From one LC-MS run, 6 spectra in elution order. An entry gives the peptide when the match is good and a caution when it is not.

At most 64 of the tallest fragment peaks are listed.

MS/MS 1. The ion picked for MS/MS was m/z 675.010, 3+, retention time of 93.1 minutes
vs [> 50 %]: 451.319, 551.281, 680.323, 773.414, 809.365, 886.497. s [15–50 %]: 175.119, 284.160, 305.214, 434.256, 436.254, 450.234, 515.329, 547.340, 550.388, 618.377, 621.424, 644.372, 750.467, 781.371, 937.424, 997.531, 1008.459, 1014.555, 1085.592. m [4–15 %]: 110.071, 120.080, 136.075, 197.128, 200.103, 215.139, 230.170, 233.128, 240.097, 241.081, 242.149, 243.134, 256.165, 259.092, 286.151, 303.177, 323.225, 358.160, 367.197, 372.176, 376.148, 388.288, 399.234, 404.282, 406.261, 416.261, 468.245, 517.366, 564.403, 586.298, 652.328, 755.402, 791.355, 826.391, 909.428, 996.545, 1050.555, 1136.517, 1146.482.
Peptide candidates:
- [TMTpro]-MDEEQAQIEEVLQR selected as M+1 - secure
Explained intensity: 66%
Bond coverage: 13 of 13
Species: Mus musculus
Measured neutral mass: 2022.008 Da (M+1 peak)
Stretches of unproven order: none
Fragment ions: 175.12: y1+, 200.10: internal QA, 215.14: internal IE-CO, 241.08: internal EE-H2O, 242.15: internal QI, 243.13: internal IE, 259.09: internal EE, 286.15: y2-NH3+, 303.18: y2+, 305.21: tag ion, 358.16: internal EEV, 372.18: internal IEE, 399.23: y3-NH3+, 416.26: y3+, 436.25: b1+, 515.33: y4+, 551.28: b2+, 644.37: y5+, 652.33: a3+, 680.32: b3+, 755.40: y6-H2O+, 773.41: y6+, 781.37: a4+, 791.36: b4-H2O+, 809.37: b4+, 886.50: y7+, 909.43: a5+, 937.42: b5+, 996.55: y8-H2O+, 997.53: y8-NH3+, 1008.46: b6+, 1014.56: y8+, 1085.59: y9+, 1136.52: b7+

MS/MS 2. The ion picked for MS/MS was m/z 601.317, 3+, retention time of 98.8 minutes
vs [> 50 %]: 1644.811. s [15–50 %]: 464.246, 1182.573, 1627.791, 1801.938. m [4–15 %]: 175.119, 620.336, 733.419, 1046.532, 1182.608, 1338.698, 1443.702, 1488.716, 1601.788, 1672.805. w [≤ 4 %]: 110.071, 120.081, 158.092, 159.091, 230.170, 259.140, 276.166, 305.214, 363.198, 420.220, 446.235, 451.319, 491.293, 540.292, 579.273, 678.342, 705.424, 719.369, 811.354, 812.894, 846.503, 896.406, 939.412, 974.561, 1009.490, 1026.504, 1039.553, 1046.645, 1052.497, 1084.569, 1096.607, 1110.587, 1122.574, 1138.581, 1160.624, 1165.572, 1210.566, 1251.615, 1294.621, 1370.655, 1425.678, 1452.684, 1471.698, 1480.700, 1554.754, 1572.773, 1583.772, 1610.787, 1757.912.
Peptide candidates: not identified
Measured neutral mass: 1800.929 Da

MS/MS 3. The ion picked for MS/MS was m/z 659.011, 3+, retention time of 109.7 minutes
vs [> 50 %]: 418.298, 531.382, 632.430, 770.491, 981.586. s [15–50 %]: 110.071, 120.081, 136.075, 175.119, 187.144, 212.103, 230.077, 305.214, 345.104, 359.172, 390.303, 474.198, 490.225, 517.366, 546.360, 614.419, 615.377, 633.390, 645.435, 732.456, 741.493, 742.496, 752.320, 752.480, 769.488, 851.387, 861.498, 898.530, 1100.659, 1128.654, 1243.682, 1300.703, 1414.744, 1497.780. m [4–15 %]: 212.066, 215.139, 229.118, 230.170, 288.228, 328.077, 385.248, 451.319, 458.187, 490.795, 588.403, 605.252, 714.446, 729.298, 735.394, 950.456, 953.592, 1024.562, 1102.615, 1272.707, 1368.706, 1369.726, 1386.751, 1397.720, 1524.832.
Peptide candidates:
- [TMTpro]-LQSVEYVVFDEADR selected as M+1 - secure
Explained intensity: 31%
Bond coverage: 11 of 13
Species: Mus musculus
Measured neutral mass: 1974.011 Da (M+1 peak)
Stretches of unproven order: E11-D13
Fragment ions: 120.08: immonium F, 136.08: immonium Y, 175.12: y1+, 305.21: tag ion, 390.30: a1+, 418.30: b1+, 490.23: y4+, 546.36: b2+, 605.25: y5+, 615.38: b3-H2O+, 633.39: b3+, 714.45: b4-H2O+, 732.46: b4+, 752.32: y6+, 851.39: y7+, 861.50: b5+, 950.46: y8+, 1024.56: b6+

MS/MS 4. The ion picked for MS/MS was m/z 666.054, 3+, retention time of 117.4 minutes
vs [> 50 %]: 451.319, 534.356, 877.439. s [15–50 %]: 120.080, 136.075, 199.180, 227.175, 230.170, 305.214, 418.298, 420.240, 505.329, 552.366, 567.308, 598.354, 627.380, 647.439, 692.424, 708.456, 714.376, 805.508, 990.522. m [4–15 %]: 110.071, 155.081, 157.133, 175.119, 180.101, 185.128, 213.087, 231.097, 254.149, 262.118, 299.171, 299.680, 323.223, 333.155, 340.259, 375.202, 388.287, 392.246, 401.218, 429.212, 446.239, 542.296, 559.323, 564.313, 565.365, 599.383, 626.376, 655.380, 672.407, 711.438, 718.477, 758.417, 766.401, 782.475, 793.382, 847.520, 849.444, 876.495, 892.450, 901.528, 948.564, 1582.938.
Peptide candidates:
- ILLANFLAQTEALM[Oxidation]K[TMTpro] - secure
Explained intensity: 43%
Bond coverage: 7 of 14
Measured neutral mass: 1995.140 Da
Stretches of unproven order: A4-F6, L7-E11
Fragment ions: 120.08: immonium F, 199.18: a2+, 227.18: b2+, 299.17: internal LAN, 299.68: y2++, 305.21: tag ion, 333.16: internal ANF, 340.26: b3+, 375.20: internal NFL, 446.24: internal LANF, 451.32: y1+, 534.36: y2-CH4SO+, 598.35: y2+, 647.44: y3-CH4SO+, 655.38: b6-NH3+, 672.41: b6+, 711.44: y3+, 718.48: y4-CH4SO+, 782.48: y4+, 847.52: y5-CH4SO+, 948.56: y6-CH4SO+

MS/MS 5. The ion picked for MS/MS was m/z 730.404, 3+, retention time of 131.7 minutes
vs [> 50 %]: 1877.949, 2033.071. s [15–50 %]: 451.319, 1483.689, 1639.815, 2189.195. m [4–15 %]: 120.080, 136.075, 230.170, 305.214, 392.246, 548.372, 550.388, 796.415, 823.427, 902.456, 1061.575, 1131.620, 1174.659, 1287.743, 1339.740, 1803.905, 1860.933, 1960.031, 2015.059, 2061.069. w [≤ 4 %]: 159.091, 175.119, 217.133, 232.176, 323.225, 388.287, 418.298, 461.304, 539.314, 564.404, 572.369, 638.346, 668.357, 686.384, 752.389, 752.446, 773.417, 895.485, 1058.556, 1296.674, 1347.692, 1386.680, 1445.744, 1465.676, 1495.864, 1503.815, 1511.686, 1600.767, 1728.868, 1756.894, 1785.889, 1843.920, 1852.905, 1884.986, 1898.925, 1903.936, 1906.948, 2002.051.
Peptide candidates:
- [TMTpro]-SFFSEIISSISDVK[TMTpro], carrying a sodium ion in place of a proton (+21.982 Da) at an undetermined site - probable
Measured neutral mass: 2188.190 Da
Fragment ions: 120.08: immonium F, 305.21: tag ion, 392.25: b1+, 451.32: y1+, 539.31: b2+, 550.39: y2+, 686.38: b3+, 773.42: b4+, 902.46: b5+, 1061.58: y7+, 1174.66: y8+, 1287.74: y9+, 1503.82: y11+, 1639.82: b12+, 2189.20: parent+

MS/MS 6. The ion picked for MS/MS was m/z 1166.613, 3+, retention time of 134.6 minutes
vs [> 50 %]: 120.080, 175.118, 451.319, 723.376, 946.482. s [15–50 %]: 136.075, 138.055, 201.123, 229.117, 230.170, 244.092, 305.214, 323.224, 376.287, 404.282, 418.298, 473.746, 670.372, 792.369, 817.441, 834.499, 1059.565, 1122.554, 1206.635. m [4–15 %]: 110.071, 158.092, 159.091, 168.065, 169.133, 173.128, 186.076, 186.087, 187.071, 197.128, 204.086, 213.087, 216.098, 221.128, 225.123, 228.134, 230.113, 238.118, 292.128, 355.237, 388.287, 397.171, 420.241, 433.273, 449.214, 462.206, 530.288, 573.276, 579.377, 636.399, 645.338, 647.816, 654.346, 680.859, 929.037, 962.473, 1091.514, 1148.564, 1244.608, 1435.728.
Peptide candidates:
- [TMTpro]-TTYFEIFTAGAGMGEVEVVIQDPTGQK[TMTpro] selected as M+1 - probable
Explained intensity: 42%
Bond coverage: 10 of 26
Species: Mus musculus
Measured neutral mass: 3496.817 Da (M+1 peak)
Stretches of unproven order: T1-Y3, T8-G10, A11-D22, P23-T24
Fragment ions: 120.08: immonium F, 136.08: immonium Y, 186.09: internal GAG, 230.11: internal TAG, 305.21: tag ion, 451.32: y1+, 530.29: y7-H2O++, 579.38: y2+, 636.40: y3+, 670.37: b3+, 817.44: b4+, 834.50: y5+, 946.48: b5+, 1059.57: b6+, 1206.64: b7+, 1435.73: b10+

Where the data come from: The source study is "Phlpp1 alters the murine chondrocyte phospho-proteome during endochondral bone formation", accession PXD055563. The sample analysed here came from Mus musculus. The study asks whether the phosphatases Phlpp1 and Phlpp2 regulate endochondral ossification and how their loss changes chondrocyte signaling. Chondrocytes from wild type, Phlpp1-/-, Phlpp2-/- and Phlpp1/2 double knockout mice were profiled by TMTpro-multiplexed total and phospho-proteomics, alongside transcriptomics. The sample: material: chondrocytes; extract: total protein (unenriched); fraction: 09. The peptides come from proteins digested with trypsin. The instrument used was Orbitrap Fusion Lumos.